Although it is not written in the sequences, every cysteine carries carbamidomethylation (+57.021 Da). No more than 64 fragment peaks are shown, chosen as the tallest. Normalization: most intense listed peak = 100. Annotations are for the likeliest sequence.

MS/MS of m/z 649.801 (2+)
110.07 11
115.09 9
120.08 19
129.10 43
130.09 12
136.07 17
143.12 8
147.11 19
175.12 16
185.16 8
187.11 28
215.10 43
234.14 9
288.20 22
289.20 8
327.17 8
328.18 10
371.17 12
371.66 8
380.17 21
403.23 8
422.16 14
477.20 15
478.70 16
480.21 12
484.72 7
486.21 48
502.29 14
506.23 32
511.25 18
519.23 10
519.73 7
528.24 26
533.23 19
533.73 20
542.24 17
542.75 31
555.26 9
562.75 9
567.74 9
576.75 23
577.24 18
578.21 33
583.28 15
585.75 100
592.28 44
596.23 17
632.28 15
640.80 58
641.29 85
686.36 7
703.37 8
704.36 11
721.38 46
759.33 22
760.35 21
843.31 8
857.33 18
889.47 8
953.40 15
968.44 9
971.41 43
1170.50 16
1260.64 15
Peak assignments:
147.11 → y1+ +K
234.14 → y2+ +S
511.25 → y4+ +YN
721.38 → y6+ +PI
971.41 → y8+ +PD[+37.9469]
486.21 → y8++
542.75 → y9++ +L
592.28 → y10++ +V
215.10 → b2+ +DV
328.18 → b3+ +L
578.21 → b5+ +PD[+37.9469]
129.10 → y1-H2O+
130.09 → y1-NH3+
703.37 → y6-H2O+
704.36 → y6-NH3+
857.33 → y7-NH3+
953.40 → y8-H2O+
477.20 → y8-H2O++
583.28 → y10-H2O++
187.11 → a2+
640.80 → parent-H2O++
641.29 → parent-NH3++
136.07 → Y immonium
Potential peptides: {"DVLPDPIYNSK with a calcium ion in place of two protons (+37.947 Da) (unlocalised)": "90%"}
Protein: Small ribosomal subunit protein uS7 (rpsG, A0ABN3ZGN3)
Protein positions: 11-21
Organism: Bacillus atrophaeus

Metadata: The sample comes from Bacillus atrophaeus ATCC 9372. Experimental condition: strain: ATCC 9372; material: spores; extract: SDS-PAGE single band, trypsin digest. The digest was prepared with trypsin. Acquisition instrument: Q Exactive HF.